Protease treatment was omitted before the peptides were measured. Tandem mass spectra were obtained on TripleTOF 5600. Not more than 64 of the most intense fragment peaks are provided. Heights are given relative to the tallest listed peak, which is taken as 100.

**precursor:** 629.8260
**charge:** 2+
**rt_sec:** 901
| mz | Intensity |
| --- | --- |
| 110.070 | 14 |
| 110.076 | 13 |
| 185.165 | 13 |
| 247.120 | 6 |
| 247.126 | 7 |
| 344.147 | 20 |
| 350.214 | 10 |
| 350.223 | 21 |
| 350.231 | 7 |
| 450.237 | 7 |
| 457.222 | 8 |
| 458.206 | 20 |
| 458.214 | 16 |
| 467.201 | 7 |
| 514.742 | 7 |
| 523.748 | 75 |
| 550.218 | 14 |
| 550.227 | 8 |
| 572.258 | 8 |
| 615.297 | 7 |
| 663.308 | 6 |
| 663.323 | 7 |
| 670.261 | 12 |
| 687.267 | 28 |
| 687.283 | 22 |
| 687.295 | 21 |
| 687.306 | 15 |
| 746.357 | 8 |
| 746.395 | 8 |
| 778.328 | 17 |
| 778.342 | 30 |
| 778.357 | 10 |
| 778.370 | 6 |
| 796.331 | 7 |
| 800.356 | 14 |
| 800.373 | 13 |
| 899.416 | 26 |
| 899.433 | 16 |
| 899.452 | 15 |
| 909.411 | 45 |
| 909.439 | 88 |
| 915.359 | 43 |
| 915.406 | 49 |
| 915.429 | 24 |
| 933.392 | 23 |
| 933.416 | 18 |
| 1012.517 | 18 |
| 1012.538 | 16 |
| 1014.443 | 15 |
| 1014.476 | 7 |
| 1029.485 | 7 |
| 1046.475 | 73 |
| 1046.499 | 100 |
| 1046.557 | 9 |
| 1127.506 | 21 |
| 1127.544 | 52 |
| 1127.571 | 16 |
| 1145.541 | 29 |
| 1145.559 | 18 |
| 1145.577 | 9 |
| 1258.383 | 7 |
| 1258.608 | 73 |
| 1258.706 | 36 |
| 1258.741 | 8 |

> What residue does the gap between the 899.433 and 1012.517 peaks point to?
Observed difference: 113.084. Matching residue: leucine or isoleucine (L/I). Residue mass: 113.084.

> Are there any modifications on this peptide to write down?
No reportable modification.

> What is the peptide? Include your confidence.
* IVHYRDDLDL - 0.99

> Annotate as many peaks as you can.
110.070 -> immonium H | 185.165 -> a2 | 247.126 -> y2 | 344.147 -> internal DDL | 350.223 -> b3 | 457.222 -> y4-H2O | 514.742 -> y8-H2O++ | 523.748 -> y8++ | 550.227 -> internal YRDD | 572.258 -> y5-H2O | 746.357 -> y6 | 899.433 -> b7 | 909.439 -> y7 | 1012.517 -> b8 | 1046.499 -> y8 | 1127.544 -> b9 | 1145.559 -> y9

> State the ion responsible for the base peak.
m/z 1046.499 represents y8, namely the last 8 residues (HYRDDLDL), charge 1+.

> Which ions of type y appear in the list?
y2, y6, y7, y8 and y9.

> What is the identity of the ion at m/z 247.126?
m/z 247.126, ion y2, the last 2 residues (DL), charge 1+.